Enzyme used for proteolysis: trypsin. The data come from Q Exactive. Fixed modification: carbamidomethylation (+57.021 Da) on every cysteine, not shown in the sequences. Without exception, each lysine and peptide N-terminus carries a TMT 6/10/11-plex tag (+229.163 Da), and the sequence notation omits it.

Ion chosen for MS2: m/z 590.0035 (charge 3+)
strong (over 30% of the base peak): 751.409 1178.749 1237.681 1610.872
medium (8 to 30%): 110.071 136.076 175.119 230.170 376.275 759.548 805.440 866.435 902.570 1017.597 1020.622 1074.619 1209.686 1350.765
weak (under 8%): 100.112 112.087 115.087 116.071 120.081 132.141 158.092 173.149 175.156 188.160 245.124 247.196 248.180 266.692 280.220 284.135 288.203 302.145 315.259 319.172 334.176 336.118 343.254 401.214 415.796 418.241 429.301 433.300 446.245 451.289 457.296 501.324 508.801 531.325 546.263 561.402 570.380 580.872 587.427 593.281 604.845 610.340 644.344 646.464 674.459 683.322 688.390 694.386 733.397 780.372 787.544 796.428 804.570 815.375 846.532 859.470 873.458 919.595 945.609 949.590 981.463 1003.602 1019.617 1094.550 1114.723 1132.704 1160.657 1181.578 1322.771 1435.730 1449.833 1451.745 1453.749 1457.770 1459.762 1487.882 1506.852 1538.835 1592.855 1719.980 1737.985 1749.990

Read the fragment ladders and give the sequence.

Precursor m/z 590.0035, charge 3+, neutral mass 1766.989 Da.

y-ion ladder, read starting at the C-terminus, from H2O plus a proton (19.018):
y1 175.119: +156.101 = R
y3 319.172: +144.053 = a mass that would fit G + S
y4 418.241: +99.069 = V
y5 531.325: +113.084 = L/I
y6 694.386: +163.061 = Y
y7 751.409: +57.023 = G
y8 866.435: +115.026 = D
y9 981.463: +115.028 = D
y10 1094.550: +113.087 = L/I
y11 1181.578: +87.028 = S
Delta (MH+ - last y): 586.42 = K(+229.16) with the terminal +229.16

In the b series, reading runs from the N-terminus and begins at a proton (1.007):
b1 587.427: +586.420 = K(+229.16) with the terminal +229.16
b2 674.459: +87.032 = S
b3 787.544: +113.085 = L/I
b4 902.570: +115.026 = D
b5 1017.597: +115.027 = D
b6 1074.619: +57.022 = G
b7 1237.681: +163.062 = Y
b8 1350.765: +113.084 = L/I
b9 1449.833: +99.068 = V
b10 1506.852: +57.019 = G
The whole peptide (MH+ - H2O) lies 243.13 above the last b ion, matching a mass that would fit R + S

Given the precursor mass, the b ion at 1506.852 and the y ion at 175.119 break bonds that are 87.03 apart: S

So the match is KSLDDGYLVGSR, and its mass works out to 1766.993 Da. Caveat: nothing in these steps tells L from I.

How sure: 99%
Fragment assignments: b7+ = 1237.68 | y7+ = 751.41 | b5+ = 1017.60 | tag ion = 230.17 | b4+ = 902.57 | a7+ = 1209.69 | y1+ = 175.12 | b6+ = 1074.62 | b8+ = 1350.77 | y8+ = 866.44 | imm(Y) = 136.08 | a3+ = 759.55 | y1-NH3+ = 158.09 | y11+ = 1181.58 | y4+ = 418.24 | y9+ = 981.46 | b2+ = 674.46 | y3-NH3+ = 302.15 | y5+ = 531.33 | a2+ = 646.46 | imm(R-NH3) = 112.09 | y3+ = 319.17 | b1+ = 587.43 | a8+ = 1322.77 | b9+ = 1449.83 | y4-NH3+ = 401.21 | y2-NH3+ = 245.12 | b3+ = 787.54 | b10+ = 1506.85 | y10+ = 1094.55 | y6+ = 694.39 | internal-GYL = 334.18 | internal-DGY = 336.12 | b7-H2O++ = 610.34 | y7-H2O+ = 733.40